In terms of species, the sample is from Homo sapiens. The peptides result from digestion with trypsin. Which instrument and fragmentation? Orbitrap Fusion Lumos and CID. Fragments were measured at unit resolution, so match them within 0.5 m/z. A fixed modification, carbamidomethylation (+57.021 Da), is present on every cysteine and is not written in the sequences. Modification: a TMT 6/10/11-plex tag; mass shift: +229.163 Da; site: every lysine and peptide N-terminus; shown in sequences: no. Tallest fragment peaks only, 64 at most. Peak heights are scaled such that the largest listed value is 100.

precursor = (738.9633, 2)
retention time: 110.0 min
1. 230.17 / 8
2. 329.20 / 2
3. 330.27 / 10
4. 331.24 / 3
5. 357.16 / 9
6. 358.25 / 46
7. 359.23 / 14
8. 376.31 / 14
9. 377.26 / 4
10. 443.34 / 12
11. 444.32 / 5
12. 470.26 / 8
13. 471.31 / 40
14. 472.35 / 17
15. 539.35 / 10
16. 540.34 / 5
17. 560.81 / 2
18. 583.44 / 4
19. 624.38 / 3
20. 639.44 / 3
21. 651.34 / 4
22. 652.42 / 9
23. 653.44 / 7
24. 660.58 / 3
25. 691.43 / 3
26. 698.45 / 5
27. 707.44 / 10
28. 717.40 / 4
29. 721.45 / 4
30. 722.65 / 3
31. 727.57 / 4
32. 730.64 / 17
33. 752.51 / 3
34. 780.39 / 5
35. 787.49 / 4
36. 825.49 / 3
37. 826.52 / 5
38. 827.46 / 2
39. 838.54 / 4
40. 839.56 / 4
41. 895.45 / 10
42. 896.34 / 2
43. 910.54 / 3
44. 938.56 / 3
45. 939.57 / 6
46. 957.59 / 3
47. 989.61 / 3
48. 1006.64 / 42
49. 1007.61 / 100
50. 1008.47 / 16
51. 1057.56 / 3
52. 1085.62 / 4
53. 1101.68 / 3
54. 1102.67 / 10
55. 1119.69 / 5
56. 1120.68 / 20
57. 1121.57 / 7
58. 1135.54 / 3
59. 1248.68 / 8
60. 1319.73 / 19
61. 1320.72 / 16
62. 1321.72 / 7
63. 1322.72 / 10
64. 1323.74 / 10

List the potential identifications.
QIPASVLYK
Estimated confidence: confident

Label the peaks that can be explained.
* 330.27 = a1
* 358.25 = b1
* 376.31 = y1
* 377.26 = y1 13C
* 443.34 = a2
* 471.31 = b2
* 472.35 = b2 13C
* 539.35 = y2
* 639.44 = b4
* 652.42 = y3
* 698.45 = a5
* 825.49 = b6
* 838.54 = y5
* 938.56 = b7
* 989.61 = y7-NH3
* 1006.64 = y7
* 1102.67 = y8-NH3
* 1119.69 = y8

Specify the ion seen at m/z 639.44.
You are looking at b4 at m/z 639.44, which corresponds to the first 4 residues (QIPA), charge 1+.

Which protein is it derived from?
tRNA (guanine(37)-N(1))-methyltransferase (TRMT5, Q32P41), residues 467 to 475.

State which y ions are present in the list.
y1, y2, y3, y5, y7 and y8.